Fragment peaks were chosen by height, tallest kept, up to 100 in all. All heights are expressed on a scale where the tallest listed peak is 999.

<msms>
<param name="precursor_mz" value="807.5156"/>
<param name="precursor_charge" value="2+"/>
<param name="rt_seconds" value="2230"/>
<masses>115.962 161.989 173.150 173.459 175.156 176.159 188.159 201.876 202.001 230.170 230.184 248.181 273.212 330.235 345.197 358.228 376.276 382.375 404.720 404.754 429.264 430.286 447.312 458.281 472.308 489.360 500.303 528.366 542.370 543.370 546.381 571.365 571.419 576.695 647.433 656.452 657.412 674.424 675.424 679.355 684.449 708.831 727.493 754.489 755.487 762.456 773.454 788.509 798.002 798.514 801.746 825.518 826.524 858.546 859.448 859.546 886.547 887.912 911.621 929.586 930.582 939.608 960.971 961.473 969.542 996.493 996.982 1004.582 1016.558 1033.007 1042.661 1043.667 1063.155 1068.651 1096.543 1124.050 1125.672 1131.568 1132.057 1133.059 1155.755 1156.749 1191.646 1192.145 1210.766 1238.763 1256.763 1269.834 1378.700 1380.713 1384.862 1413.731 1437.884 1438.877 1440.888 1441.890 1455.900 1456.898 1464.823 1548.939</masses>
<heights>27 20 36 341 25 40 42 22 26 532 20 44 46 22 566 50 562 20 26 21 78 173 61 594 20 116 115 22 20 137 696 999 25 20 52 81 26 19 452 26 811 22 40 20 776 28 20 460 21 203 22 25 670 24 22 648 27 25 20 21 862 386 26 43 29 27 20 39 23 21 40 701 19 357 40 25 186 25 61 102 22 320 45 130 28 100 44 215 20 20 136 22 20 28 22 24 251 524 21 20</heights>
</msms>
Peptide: [TMT6plex]-DLLLAALEGLK[TMT6plex] (0.99)
PTMs: a TMT 6/10/11-plex tag on the N-terminus and a TMT 6/10/11-plex tag on K11 | Mass error: -0.2 ppm | Intensity explained: 77% | Backbone bonds with an ion: 10 of 10 | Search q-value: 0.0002 | Measured neutral mass: 1613.017 Da | Residues whose order the peaks leave open: none
Ion assignments: cleaved tag at 230.170, b1 at 345.197, y1 at 376.276, a2 at 430.286, b2 at 458.281, y2 at 489.360, a3 at 543.370, y3 at 546.381, b3 at 571.365, a4 at 656.452, y4-H2O at 657.412, y4 at 675.424, b4 at 684.449, a5 at 727.493, b5 at 755.487, y5 at 788.509, p-H2O^2+ at 798.514, b6 at 826.524, y6 at 859.546, y7 at 930.582, b7 at 939.608, y8 at 1043.667, b8 at 1068.651, b9 at 1125.672, y9 at 1156.749, a10 at 1210.766, b10 at 1238.763, y10 at 1269.834

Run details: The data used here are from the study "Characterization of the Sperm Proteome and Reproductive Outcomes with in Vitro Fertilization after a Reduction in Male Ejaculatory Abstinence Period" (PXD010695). Taxon: Homo sapiens. The study asks why semen from a short ejaculatory abstinence gives better sperm quality and IVF outcomes. Normal men gave a semen sample after 3–7 days of abstinence and a second one after 1–3 hours, and sperm proteomes and protein lysine modifications were compared between the two abstinence periods. Conditions of this sample: material: sperm from semen; clinical group: normal. Cleavage enzyme: trypsin. The spectra come from Orbitrap Fusion, and fragmentation was by HCD.